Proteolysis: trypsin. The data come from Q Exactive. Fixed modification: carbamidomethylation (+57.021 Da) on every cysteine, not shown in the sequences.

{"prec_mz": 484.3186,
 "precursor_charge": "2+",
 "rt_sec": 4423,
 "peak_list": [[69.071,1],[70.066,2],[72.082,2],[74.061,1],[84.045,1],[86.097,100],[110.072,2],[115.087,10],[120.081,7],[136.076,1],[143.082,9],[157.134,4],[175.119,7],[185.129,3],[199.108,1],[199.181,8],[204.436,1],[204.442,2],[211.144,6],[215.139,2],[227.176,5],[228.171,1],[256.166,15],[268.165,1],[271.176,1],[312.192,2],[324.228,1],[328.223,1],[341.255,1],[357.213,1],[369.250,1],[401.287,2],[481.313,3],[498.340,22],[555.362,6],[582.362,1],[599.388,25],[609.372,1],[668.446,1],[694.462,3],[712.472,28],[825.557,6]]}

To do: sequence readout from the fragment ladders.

With m/z 484.3186 and charge 2+, the precursor has a neutral mass of 966.623 Da.

y series, C-terminal end first, starting from the mass of water plus a proton (19.018):
y1 175.119: +156.101 = R
y3 401.287: +226.168 = possibly L/I + L/I
y4 498.340: +97.053 = P
y5 599.388: +101.048 = T
y6 712.472: +113.084 = L/I
y7 825.557: +113.085 = L/I
MH+ exceeds the last y ion by 142.07, corresponding to possibly A + A

b ions in order from the N-terminus, measured from a proton (1.007):
b2 143.082: +142.075 = possibly A + A
b3 256.166: +113.084 = L/I
b4 369.250: +113.084 = L/I

The steps fix (142.075 Da)LLTP(226.168 Da)R, where a mass stands for residues that they leave open. L stands for leucine or isoleucine, which have the same mass.

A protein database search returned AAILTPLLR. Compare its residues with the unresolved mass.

The gap of 142.075 is AA, calculated 142.074.
The gap of 226.168 is LL, calculated 226.168.
Total: 966.623 Da calculated, 966.623 Da from the precursor.

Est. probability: 0.99
Assignments:
imm P: 70.066
imm T: 74.061
imm L/I: 86.097
a2: 115.087
b2: 143.082
internal-AI-CO: 157.134
y1: 175.119
internal-AI: 185.129
internal-TP: 199.108
internal-IL-CO: 199.181
internal-PL: 211.144
internal-LT: 215.139
internal-IL: 227.176
a3: 228.171
b3: 256.166
y2-NH3: 271.176
internal-LTP: 312.192
internal-PLL: 324.228
internal-ILT: 328.223
a4: 341.255
b4: 369.250
y3: 401.287
y4-NH3: 481.313
y4: 498.340
y5-NH3: 582.362
y5: 599.388
y6-H2O: 694.462
y6: 712.472
y7: 825.557